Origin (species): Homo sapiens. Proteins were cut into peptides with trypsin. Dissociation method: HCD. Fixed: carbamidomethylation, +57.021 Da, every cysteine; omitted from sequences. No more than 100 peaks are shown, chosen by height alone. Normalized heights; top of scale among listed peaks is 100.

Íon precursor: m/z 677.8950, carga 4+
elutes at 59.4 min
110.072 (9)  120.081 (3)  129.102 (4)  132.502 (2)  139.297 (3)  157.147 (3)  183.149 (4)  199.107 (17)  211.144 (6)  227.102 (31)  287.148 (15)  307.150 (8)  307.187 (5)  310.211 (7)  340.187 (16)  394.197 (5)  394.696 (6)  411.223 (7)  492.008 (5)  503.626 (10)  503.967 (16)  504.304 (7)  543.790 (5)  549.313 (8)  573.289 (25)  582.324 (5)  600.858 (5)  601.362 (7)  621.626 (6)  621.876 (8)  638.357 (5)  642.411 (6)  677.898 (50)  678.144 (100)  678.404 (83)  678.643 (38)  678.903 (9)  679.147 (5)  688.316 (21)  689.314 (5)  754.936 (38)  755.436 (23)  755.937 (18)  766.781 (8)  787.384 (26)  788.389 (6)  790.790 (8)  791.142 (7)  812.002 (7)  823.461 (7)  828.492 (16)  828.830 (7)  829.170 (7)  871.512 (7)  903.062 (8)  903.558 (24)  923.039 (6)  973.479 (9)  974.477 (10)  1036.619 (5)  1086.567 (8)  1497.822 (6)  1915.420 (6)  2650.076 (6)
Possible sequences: {"PELAVQKVVVHPLVLLSVVDHFNR": "firm"}
Monoisotopic mass: 2707.5537 Da | Explained intensity: 64% | Backbone bonds with an ion: 11 of 23 | Protein's organism: Homo sapiens | Observed mass: 2707.551 Da | Residues whose order the peaks leave open: P1-E2, V5-Q6, K7-V10, P12-L15, S17-V18, H21-R24
Peaks accounted for:
110.072 → imm H
120.081 → imm F
183.149 → int PL-CO
199.107 → a(2)
211.144 → int PL
227.102 → b(2)
287.148 → y(4)++
310.211 → int PLV
340.187 → b(3)
394.197 → y(6)++
411.223 → b(4)
503.626 → y(13)+++
543.790 → y(9)++
549.313 → y(14)+++
573.289 → y(4)
600.858 → b(11)++
638.357 → b(6)
677.898 → parent++++
678.144 → parent++++ 13C
688.316 → y(5)
689.314 → y(5) 13C
754.936 → y(13)++
755.436 → y(13)++ 13C
755.937 → y(13)++ 13C2
766.781 → y(20)+++
787.384 → y(6)
788.389 → y(6) 13C
812.002 → b(15)++
823.461 → y(14)++
903.062 → b(17)-H2O++
903.558 → b(17)-NH3++
973.479 → y(8)
974.477 → y(8) 13C
1086.567 → y(9)